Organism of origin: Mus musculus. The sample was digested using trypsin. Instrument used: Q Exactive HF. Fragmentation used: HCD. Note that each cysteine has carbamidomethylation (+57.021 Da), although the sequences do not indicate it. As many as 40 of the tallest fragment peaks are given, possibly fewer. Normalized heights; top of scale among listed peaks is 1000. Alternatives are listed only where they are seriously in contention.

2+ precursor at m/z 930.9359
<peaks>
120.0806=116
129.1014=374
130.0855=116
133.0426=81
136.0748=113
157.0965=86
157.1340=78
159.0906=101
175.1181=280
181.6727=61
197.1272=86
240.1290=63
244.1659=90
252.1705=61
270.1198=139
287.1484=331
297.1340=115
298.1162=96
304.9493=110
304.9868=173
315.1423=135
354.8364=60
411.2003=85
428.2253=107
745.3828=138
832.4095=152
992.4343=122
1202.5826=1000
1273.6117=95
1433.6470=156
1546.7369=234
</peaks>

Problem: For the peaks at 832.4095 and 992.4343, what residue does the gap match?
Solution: Between the peaks lies a gap of 160.0248, matching cysteine (C) with carbamidomethylation, for which the residue mass is 160.0306.

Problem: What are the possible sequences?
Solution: QWLCAPLCSPSAISDR
Confidence: very strong

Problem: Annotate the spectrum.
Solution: 175.1181 = y1 | 745.3828 = y7 | 832.4095 = y8 | 992.4343 = y9 | 1202.5826 = y11 | 1273.6117 = y12 | 1433.6470 = y13 | 1546.7369 = y14 | 315.1423 = b2 | 428.2253 = b3 | 297.1340 = b2-H2O | 298.1162 = b2-NH3 | 411.2003 = b3-NH3 | 287.1484 = a2 | 133.0426 = C(cam) immonium | 159.0906 = W immonium